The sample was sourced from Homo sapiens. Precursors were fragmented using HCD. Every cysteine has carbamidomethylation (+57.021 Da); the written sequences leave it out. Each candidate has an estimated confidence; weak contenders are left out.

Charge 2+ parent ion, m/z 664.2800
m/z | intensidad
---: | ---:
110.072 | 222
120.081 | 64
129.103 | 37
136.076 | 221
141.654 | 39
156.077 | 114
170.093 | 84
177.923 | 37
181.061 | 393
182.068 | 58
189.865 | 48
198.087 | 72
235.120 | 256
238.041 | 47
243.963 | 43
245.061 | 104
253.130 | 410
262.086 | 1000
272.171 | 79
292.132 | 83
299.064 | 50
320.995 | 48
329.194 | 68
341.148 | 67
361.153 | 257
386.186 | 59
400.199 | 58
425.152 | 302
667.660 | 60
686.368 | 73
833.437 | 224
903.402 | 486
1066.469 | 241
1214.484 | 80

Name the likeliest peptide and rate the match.
* NM[Oxidation]YPNEYFPH: high, 90%

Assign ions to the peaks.
110.072	immonium H
120.081	immonium F
136.076	immonium Y
156.077	y1
198.087	b2-CH4SO
235.120	y2-H2O
245.061	b2-NH3
253.130	y2
262.086	b2
341.148	int(PNE)
361.153	b3-CH4SO
400.199	y3
425.152	b3
903.402	y7
1066.469	y8

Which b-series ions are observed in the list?
b2 and b3.